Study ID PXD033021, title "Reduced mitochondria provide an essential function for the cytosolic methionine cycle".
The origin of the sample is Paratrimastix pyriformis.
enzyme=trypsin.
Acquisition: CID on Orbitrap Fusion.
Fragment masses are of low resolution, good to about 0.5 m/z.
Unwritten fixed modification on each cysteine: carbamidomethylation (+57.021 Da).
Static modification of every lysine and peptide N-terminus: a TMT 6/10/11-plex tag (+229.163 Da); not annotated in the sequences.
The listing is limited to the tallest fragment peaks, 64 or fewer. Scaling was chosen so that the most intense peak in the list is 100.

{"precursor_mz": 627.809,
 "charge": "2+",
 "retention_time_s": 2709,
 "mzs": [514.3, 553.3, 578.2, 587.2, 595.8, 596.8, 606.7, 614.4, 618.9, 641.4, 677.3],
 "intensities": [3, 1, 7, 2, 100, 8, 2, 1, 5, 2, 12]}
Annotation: 578.2 y4+; 677.3 b4+; 618.9 p-H2O++
Match: ANFDQQM[+15.9949]R
Reliability: about even, 60%
Measured neutral mass: 1253.603 Da